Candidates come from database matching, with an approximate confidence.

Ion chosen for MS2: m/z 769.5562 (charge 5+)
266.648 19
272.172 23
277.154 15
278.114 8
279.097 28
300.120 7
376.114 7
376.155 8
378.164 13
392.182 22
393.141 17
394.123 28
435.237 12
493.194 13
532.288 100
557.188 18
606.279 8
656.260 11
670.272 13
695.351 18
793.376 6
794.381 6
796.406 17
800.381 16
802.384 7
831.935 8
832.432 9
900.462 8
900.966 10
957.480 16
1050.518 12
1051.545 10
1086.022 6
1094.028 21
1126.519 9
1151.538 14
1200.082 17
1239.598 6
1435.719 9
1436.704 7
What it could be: {"IYDYDVYNDLGNPDSGENHARPVLGGSETYPYPR": "99%"}
PTMs: none
Formula: C170H243N45O58
Monoisotopic mass: 3842.7449 Da
Mass error: -0.1 ppm
Backbone bonds with an ion: 18 of 33
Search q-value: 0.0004
Residues whose order the peaks leave open: I1-Y2, Y4-D5, V6-N12, G16-E17, A20-R21, P22-V23, G25-E28, P33-R34
Peak annotations: 272.172 (y2+), 435.237 (y3+), 532.288 (y4+), 266.648 (y4++), 695.351 (y5+), 796.406 (y6+), 1126.519 (y10+), 1239.598 (y11+), 1435.719 (y13+), 831.935 (y15++), 900.462 (y16++), 957.480 (y17++), 1050.518 (y19++), 1094.028 (y20++), 1151.538 (y21++), 1200.082 (y22++), 800.381 (y22+++), 277.154 (b2+), 392.182 (b3+), 670.272 (b5+), 278.114 (internal-YN), 279.097 (internal-YD), 300.120 (internal-PDS), 378.164 (internal-YDV), 393.141 (internal-YND), 394.123 (internal-DYD), 493.194 (internal-DYDV), 557.188 (internal-YDYD), 832.432 (y15++ M+1), 900.966 (y16++ M+1)

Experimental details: Proteolysis: trypsin. The peptide ions were fragmented by HCD.